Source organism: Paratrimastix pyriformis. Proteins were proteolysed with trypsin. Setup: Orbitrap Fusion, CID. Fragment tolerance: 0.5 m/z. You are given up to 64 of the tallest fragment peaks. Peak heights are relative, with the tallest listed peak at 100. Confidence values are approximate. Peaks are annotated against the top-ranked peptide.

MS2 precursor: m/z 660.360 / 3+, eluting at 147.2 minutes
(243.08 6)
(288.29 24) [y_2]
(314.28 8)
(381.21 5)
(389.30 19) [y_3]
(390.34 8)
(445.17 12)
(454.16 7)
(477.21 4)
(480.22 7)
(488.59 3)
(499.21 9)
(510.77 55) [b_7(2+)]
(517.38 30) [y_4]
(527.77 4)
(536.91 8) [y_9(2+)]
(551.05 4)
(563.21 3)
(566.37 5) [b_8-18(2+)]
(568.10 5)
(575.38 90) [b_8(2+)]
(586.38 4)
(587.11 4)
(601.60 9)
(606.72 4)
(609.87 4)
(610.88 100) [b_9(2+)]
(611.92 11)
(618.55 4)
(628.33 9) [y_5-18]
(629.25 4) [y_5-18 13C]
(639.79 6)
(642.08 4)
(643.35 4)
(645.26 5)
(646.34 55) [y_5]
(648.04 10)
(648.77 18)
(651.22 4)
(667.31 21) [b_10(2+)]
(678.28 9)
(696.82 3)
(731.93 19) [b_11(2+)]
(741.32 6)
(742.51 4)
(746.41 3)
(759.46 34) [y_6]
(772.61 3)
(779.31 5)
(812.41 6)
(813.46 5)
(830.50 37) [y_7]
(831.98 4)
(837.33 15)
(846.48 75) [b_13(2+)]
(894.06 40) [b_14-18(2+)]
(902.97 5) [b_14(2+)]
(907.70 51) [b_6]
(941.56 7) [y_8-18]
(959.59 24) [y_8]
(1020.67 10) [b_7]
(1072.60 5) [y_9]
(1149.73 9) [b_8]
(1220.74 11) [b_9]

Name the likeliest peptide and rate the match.
(tmt)-VSFDTQLEAIEQTLR
Confidence: confident

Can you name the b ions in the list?
b6, b7, b8, b9, b10, b11, b13 and b14.